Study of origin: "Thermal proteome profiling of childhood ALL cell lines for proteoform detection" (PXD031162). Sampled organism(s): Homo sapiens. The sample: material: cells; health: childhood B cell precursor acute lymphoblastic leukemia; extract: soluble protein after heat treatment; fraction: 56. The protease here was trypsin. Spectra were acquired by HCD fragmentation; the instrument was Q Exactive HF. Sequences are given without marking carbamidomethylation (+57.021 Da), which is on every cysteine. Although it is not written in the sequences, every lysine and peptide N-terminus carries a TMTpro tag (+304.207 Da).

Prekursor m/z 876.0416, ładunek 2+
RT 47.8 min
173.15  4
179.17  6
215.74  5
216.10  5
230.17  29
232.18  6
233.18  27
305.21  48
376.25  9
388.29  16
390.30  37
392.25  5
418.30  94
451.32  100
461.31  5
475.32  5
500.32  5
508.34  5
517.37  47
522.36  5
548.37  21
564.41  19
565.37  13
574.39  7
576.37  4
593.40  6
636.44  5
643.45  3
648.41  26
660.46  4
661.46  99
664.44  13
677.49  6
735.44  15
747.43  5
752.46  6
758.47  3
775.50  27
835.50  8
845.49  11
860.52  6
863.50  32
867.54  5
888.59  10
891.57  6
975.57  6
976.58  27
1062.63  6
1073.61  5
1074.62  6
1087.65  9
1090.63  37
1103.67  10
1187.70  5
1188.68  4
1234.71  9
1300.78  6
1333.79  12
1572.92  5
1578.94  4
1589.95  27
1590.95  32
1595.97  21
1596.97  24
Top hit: IVMSQLNPLK
P(correct): 0.99
Also possible: none
PTMs: only the fixed ones
Calculated monoisotopic mass: 1750.0672 Da
Precursor mass error: +0.8 ppm
Intensity explained: 64%
Bonds covered: 9 of 9
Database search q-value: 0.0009
Measured neutral mass: 1750.069 Da
Peaks accounted for:
173.15  4 <unassigned>
179.17  6 <unassigned>
215.74  5 <unassigned>
216.10  5 <internal SQ>
230.17  29 <unassigned>
232.18  6 <unassigned>
233.18  27 <unassigned>
305.21  48 <intact tag>
376.25  9 <unassigned>
388.29  16 <unassigned>
390.30  37 <a1>
392.25  5 <unassigned>
418.30  94 <b1>
451.32  100 <y1>
461.31  5 <unassigned>
475.32  5 <unassigned>
500.32  5 <unassigned>
508.34  5 <unassigned>
517.37  47 <b2>
522.36  5 <unassigned>
548.37  21 <unassigned>
564.41  19 <y2>
565.37  13 <unassigned>
574.39  7 <unassigned>
576.37  4 <unassigned>
593.40  6 <unassigned>
636.44  5 <unassigned>
643.45  3 <y3-H2O>
648.41  26 <b3>
660.46  4 <unassigned>
661.46  99 <y3>
664.44  13 <unassigned>
677.49  6 <unassigned>
735.44  15 <b4>
747.43  5 <unassigned>
752.46  6 <unassigned>
758.47  3 <y4-NH3>
775.50  27 <y4>
835.50  8 <a5>
845.49  11 <b5-H2O>
860.52  6 <unassigned>
863.50  32 <b5>
867.54  5 <unassigned>
888.59  10 <y5>
891.57  6 <unassigned>
975.57  6 <unassigned>
976.58  27 <b6>
1062.63  6 <a7>
1073.61  5 <unassigned>
1074.62  6 <unassigned>
1087.65  9 <unassigned>
1090.63  37 <b7>
1103.67  10 <y7>
1187.70  5 <unassigned>
1188.68  4 <unassigned>
1234.71  9 <y8>
1300.78  6 <unassigned>
1333.79  12 <y9>
1572.92  5 <unassigned>
1578.94  4 <unassigned>
1589.95  27 <unassigned>
1590.95  32 <unassigned>
1595.97  21 <unassigned>
1596.97  24 <unassigned>